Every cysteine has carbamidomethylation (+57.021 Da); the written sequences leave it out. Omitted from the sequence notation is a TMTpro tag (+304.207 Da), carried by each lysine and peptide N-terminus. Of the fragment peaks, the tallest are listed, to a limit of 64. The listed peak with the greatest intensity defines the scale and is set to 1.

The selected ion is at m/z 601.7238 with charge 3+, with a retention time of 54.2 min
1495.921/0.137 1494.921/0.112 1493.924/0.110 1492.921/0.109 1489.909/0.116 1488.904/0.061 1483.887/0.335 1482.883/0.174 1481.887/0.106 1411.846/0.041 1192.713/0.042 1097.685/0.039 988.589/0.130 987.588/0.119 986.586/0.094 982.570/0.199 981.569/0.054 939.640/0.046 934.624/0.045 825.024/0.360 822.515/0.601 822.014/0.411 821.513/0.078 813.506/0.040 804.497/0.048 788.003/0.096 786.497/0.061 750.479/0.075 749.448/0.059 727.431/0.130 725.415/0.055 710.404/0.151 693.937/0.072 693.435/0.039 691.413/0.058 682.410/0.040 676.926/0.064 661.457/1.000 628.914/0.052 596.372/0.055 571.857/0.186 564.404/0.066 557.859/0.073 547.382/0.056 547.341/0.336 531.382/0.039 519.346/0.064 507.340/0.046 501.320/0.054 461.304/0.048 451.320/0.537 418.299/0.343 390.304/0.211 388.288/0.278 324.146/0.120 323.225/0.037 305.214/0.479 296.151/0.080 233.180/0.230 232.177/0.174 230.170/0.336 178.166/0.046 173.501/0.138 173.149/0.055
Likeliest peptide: LEYKPIK [99%]
Chemical formula: C67[13C]21H146N12[15N]6O20 | Calculated monoisotopic mass: 1802.1487 Da | Precursor mass error: +0.5 ppm | Bonds covered: 6 of 6 | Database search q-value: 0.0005 | Protein's organism: Rattus norvegicus
Assignments:
- 305.214: whole tag
- 390.304: a1
- 418.299: b1
- 451.320: y1
- 519.346: a2
- 547.341: b2
- 547.382: y4^2+
- 564.404: y2
- 571.857: b4^2+
- 628.914: y5^2+
- 661.457: y3
- 676.926: b6^2+
- 682.410: a3
- 693.435: y6^2+
- 710.404: b3
- 725.415: int. EYK

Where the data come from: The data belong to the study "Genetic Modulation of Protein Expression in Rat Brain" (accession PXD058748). Organism: Rattus norvegicus. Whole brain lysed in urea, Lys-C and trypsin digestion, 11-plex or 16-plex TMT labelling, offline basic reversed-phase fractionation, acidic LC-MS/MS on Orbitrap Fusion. Sample conditions: material: whole brain. enzyme=trypsin. Mass spectrometer: Orbitrap Fusion. Fragmentation method: HCD.